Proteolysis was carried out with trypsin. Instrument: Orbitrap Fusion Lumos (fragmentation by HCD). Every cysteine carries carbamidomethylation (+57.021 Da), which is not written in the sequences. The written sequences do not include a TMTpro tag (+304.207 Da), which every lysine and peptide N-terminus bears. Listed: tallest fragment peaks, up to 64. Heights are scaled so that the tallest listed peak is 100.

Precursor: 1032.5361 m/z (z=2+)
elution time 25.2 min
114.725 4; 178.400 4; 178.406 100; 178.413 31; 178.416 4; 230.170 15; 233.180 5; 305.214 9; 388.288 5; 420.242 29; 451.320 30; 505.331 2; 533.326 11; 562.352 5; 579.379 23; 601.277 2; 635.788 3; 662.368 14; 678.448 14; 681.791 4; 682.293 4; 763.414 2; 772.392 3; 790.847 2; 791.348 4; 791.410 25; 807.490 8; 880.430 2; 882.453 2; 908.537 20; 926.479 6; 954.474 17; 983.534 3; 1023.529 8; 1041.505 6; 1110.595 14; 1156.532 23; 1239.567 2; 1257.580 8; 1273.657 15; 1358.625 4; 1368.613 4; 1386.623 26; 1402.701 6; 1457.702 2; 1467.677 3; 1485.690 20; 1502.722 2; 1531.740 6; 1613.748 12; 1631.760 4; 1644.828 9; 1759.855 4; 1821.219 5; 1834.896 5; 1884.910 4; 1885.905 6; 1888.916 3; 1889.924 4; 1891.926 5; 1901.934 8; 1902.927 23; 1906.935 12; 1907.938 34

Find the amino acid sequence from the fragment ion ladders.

Since the precursor at m/z 1032.5361 has charge 2+, its neutral mass is 2063.058 Da.

y series | from C-terminus | start H2O + H+ (19.018):
y1 451.320: +432.302 = K(+304.21)
y2 579.379: +128.059 = Q
y3 678.448: +99.069 = V
y4 807.490: +129.042 = E
y5 908.537: +101.047 = T
y7 1110.595: +202.058 = a gap that may be A + M, or D + S (this step gives no order)
y8 1273.657: +163.062 = Y
y9 1402.701: +129.044 = E
y10 1531.740: +129.039 = E
y11 1644.828: +113.088 = L/I
Step from the last y ion to MH+: 419.24 = D with the terminal +304.21

b series from the N-terminal end, starting value H+ (1.007):
b1 420.242: +419.235 = D with the terminal +304.21
b2 533.326: +113.084 = L/I
b3 662.368: +129.042 = E
b4 791.410: +129.042 = E
b5 954.474: +163.064 = Y
b6 1041.505: +87.031 = S
b7 1156.532: +115.027 = D
b8 1257.580: +101.048 = T
b9 1386.623: +129.043 = E
b10 1485.690: +99.067 = V
b11 1613.748: +128.058 = Q
From the final b ion to the full peptide (MH+, water subtracted): 432.31 = K(+304.21)

For the matched peptide, DIEEYSDTEVQK, the calculated mass is 2063.056 Da. The masses do not tell L from I, so that choice is not read from the ladders.

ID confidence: 0.99
Fragment ions:
451.320: y1
579.379: y2
678.448: y3
807.490: y4
908.537: y5
1110.595: y7
1273.657: y8
1402.701: y9
1531.740: y10
1644.828: y11
420.242: b1
533.326: b2
662.368: b3
791.410: b4
954.474: b5
1041.505: b6
1156.532: b7
1257.580: b8
1386.623: b9
1485.690: b10
1613.748: b11
562.352: y2-17
1239.567: b8-18
1368.613: b9-18
1467.677: b10-18
505.331: a2
763.414: a4
926.479: a5
1358.625: a9
1457.702: a10
1023.529: p-18(2+)
305.214: intact tag